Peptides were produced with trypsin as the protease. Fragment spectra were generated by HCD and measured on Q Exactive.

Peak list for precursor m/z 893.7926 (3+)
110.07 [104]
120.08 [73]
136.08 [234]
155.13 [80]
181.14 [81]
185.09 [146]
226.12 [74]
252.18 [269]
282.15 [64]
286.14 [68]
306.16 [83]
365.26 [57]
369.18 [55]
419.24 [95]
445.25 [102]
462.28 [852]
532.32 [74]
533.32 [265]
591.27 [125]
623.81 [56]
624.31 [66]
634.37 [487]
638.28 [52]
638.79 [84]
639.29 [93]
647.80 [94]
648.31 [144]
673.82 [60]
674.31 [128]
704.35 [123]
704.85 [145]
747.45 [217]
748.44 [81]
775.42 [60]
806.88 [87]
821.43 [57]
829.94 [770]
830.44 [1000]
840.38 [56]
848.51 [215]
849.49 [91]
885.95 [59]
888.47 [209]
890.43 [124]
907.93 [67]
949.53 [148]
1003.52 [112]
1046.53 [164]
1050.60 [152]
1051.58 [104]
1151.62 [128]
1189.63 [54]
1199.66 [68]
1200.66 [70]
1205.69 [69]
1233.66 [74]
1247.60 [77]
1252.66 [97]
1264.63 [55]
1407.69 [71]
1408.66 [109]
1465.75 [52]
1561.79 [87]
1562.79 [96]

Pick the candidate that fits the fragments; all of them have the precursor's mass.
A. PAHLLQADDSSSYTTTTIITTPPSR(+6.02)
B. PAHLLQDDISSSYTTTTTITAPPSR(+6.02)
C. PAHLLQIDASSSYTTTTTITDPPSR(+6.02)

Result: B, PAHLLQDDISSSYTTTTTITAPPSR(+6.02).

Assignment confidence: very high, 99%
Interpreted peaks: 181.14 [y1] | 462.28 [y4] | 533.32 [y5] | 634.37 [y6] | 747.45 [y7] | 848.51 [y8] | 949.53 [y9] | 1050.60 [y10] | 1151.62 [y11] | 1252.66 [y12] | 306.16 [b3] | 419.24 [b4] | 532.32 [b5] | 775.42 [b7] | 890.43 [b8] | 1003.52 [b9] | 1264.63 [b12] | 445.25 [y4-NH3] | 1247.60 [b12-NH3] | 623.81 [b12-H2O++] | 624.31 [b12-NH3++] | 806.88 [b15-NH3++] | 907.93 [b17-NH3++] | 185.09 [int(PS)] | 282.15 [int(PPS)] | 110.07 [immonium H] | 136.08 [immonium Y]